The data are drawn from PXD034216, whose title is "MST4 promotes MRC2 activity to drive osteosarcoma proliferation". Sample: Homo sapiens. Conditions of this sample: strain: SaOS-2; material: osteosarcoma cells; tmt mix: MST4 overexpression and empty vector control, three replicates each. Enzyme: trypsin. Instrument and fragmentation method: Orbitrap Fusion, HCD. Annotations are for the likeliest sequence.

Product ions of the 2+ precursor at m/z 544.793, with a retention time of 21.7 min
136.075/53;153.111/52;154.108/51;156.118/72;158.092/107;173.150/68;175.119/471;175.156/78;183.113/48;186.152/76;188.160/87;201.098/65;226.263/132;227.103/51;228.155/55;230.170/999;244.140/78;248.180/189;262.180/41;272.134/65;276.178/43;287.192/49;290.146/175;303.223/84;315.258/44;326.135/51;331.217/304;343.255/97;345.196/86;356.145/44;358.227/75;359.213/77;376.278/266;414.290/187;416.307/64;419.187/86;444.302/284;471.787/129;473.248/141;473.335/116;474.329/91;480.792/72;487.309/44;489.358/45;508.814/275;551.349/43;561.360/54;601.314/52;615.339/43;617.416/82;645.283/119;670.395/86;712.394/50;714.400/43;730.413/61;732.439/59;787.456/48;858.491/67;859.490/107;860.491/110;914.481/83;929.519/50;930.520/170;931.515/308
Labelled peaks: 175.119 (y1), 290.146 (y2), 419.187 (y3), 331.217 (b1), 670.395 (b4), 158.092 (y1-NH3), 272.134 (y2-H2O), 303.223 (a1), 230.170 (whole tag)
Candidates:
* [+229.1629]-TELPEDR 80%
* [+229.1629]-IQAQEDR 5%
Different peptides fit this precursor.
Precursor neutral mass: 1087.571 Da